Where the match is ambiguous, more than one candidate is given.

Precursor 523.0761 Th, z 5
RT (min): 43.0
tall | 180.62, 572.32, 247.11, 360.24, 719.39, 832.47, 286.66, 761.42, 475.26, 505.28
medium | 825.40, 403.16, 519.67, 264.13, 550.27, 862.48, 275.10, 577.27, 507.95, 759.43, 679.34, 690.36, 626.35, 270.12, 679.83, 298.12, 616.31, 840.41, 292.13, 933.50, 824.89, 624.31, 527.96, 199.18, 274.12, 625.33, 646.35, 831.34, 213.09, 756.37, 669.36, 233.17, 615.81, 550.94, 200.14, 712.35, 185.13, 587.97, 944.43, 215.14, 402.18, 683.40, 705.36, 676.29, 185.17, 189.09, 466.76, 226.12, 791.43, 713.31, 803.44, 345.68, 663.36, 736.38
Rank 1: QYQWENIKPQVDHIIFPDGKR
Match probability: 90%
Lower-ranked matches: n/a
Mods: none
Molecular formula: C120H179N33O33
Precursor error: +3.8 ppm
Matched intensity: 56%
Cleavages seen: 9 of 20
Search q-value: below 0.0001
Precursor neutral mass: 2610.344 Da
Ion assignments:
360.24	y3
180.62	y3²⁺
475.26	y4
572.32	y5
286.66	y5²⁺
719.39	y6
832.47	y7
761.42	y13²⁺
507.95	y13³⁺
626.35	y16³⁺
669.36	y17³⁺
292.13	b2
274.12	b2-H2O
275.10	b2-NH3
402.18	b3-H2O
403.16	b3-NH3
831.34	b6-H2O
944.43	b7-H2O
756.37	b12-H2O²⁺
824.89	b13-H2O²⁺
264.13	a2
519.67	precursor-NH3⁵⁺
213.09	internal PD
226.12	internal PQ
577.27	internal PQVDH
690.36	internal PQVDHI

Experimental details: The sample originates from Burkholderia sp. H5.7(2011). Recorded for this sample: strain: SRS-46; genome: SAMN08567954; material: cells; treatment: untreated (no uranium); dose: 0 µM uranium; time: 1 day; medium: 4 M medium with 0.04% yeast extract. The enzyme used for digestion was trypsin. Tandem mass spectra were obtained on Q Exactive.